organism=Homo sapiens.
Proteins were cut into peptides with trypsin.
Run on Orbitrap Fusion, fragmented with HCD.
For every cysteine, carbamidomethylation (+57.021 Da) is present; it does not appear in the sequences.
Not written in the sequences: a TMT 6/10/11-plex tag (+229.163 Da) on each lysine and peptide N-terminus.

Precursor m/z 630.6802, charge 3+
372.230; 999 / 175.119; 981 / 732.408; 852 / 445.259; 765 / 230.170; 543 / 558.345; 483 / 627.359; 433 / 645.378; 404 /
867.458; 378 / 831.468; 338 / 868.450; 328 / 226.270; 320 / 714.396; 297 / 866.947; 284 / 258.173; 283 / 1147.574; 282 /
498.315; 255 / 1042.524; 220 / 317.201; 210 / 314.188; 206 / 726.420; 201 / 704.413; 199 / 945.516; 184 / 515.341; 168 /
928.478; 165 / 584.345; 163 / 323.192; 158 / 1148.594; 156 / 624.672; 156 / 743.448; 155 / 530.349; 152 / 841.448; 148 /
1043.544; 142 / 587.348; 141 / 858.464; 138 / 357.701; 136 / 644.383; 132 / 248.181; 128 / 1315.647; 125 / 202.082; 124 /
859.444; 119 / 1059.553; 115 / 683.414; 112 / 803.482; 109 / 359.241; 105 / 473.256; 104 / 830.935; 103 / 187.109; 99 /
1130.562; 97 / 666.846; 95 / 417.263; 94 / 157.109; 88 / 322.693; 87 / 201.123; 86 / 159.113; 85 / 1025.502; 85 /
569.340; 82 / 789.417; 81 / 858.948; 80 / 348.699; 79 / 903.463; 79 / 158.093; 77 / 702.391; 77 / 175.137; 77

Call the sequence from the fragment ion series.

Charge 3+ and m/z 630.6802 put the neutral mass of the precursor at 1889.019 Da.

y series | from C-terminus | start H2O + H+ (19.018):
y1 175.119: +156.101 = R
y 515.341: +340.222 = a gap, not read here
y 644.383: +129.042 = E
y 743.448: +99.065 = V
y 858.464: +115.016 = D
y 1059.553: +201.089 = a gap consistent with N + S
Intact peptide (MH+) less the final y ion: 830.47 = a gap, not read here

b ions, from the N-terminus, starting at a proton (1.007):
b1 317.201: +316.194 = S with the terminal +229.16
b2 445.259: +128.058 = Q
b3 558.345: +113.086 = L/I
b4 645.378: +87.033 = S
b5 732.408: +87.030 = S
b6 831.468: +99.060 = V
b7 945.516: +114.048 = N
b9 1147.574: +202.058 = a gap consistent with A + M, or D + S

b 945.516 plus y 858.464 differs from the neutral mass plus two protons by 87.05 = S

Combined: SQLSSVNSDVE[340.222]R. These steps give only the mass of each gap. Each L may be isoleucine.

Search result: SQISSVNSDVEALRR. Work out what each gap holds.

- ALR: calculated 340.222, observed 340.222
Its calculated mass is 1889.017 Da, and the precursor gives 1889.019.

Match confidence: 99%
Ions assigned:
157.109 → y1-H2O
158.093 → y1-NH3
159.113 → internal SV-CO
175.119 → y1
187.109 → internal SV
201.123 → internal IS
202.082 → internal NS
230.170 → cleaved tag
258.173 → y4^2
314.188 → y2-NH3
317.201 → b1
322.693 → y5^2
372.230 → y6^2
417.263 → a2
445.259 → b2
473.256 → y8^2
498.315 → y4-NH3
515.341 → y4
530.349 → a3
558.345 → b3
624.672 → parent-H2O^3
627.359 → b4-H2O
644.383 → y5
645.378 → b4
666.846 → y12^2
704.413 → a5
714.396 → b5-H2O
726.420 → y6-NH3
732.408 → b5
743.448 → y6
803.482 → a6
831.468 → b6
841.448 → y7-NH3
858.464 → y7
928.478 → b7-NH3
945.516 → b7
1042.524 → y9-NH3
1059.553 → y9
1130.562 → b9-NH3
1147.574 → b9
1315.647 → y12-NH3